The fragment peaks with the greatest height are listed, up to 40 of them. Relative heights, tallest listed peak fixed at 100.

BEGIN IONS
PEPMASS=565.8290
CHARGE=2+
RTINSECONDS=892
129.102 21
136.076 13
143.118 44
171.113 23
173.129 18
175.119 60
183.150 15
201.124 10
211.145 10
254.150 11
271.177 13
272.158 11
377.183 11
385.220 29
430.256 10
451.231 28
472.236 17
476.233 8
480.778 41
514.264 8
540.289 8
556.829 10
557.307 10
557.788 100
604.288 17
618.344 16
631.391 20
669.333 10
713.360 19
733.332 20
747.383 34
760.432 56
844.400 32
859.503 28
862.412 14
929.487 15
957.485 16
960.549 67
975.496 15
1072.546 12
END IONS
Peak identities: 175.119 [y1], 631.391 [y5], 760.432 [y6], 859.503 [y7], 430.256 [y7++], 960.549 [y8], 480.778 [y8++], 171.113 [b2], 272.158 [b3], 254.150 [b3-H2O], 143.118 [a2], 556.829 [p-H2O++], 173.129 [int(VT-CO)], 201.124 [int(VT)]
Best hit: AVTVENLTKR
Match confidence: 90%
Competing matches: n/a
PTMs: none
Mass error: -1.8 ppm
Share of listed intensity explained: 45%
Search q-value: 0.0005
Taxon: Methanococcus maripaludis
Precursor neutral mass: 1129.643 Da
Probable co-eluting peptide: RIDEGAAMIR [z=2] - 385.220 [b3], 514.264 [b4], 618.344 [y6], 713.360 [b7], 747.383 [y7], 844.400 [b8], 862.412 [y8], 957.485 [b9], 975.496 [y9]

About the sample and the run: The study covers Nitratidesulfovibrio vulgaris str. Hildenborough and Methanococcus maripaludis S2. Sample conditions: treatment: monoculture; material: whole cells; medium: CCMA medium, anaerobic, 37 °C; time: stationary phase. Proteins were digested with trypsin. MS instrument: Orbitrap Exploris 480 | fragmentation: HCD.